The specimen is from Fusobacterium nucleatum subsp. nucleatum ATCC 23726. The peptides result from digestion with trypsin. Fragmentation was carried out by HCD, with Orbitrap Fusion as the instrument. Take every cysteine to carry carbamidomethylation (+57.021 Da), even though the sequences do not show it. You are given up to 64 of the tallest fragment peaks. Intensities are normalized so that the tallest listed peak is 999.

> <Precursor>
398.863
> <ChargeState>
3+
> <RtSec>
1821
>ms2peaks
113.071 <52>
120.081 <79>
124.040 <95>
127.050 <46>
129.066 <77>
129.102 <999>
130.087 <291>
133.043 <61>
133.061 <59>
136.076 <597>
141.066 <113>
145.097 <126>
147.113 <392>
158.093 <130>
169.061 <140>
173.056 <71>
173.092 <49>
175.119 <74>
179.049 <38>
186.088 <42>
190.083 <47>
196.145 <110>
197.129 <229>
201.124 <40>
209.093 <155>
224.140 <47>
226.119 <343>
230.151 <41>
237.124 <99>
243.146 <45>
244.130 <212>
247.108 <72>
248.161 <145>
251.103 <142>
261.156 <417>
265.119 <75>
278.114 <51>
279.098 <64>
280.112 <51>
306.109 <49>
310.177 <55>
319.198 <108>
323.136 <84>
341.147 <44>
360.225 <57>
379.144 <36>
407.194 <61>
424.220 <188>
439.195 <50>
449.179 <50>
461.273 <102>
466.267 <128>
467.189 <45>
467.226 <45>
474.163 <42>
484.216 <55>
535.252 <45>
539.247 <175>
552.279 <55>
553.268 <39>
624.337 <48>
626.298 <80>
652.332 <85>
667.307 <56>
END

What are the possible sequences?
  NANDKIDYNK - firm, 99%

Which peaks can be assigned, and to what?
129.102: y1-H2O
130.087: y1-NH3
136.076: Y immonium
147.113: y1
158.093: a2
169.061: b2-NH3
186.088: b2
243.146: y2-H2O
244.130: y2-NH3
261.156: y2
407.194: y3-NH3
424.220: y3
539.247: y4
652.332: y5

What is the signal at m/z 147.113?
Ion y1 is the peak at m/z 147.113: the last residue (K), charge 1+.

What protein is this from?
Leucine--tRNA ligase (leuS, D5REJ3), residues 678 to 687.

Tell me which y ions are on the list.
y1, y2, y3, y4 and y5.

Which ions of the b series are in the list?
b2.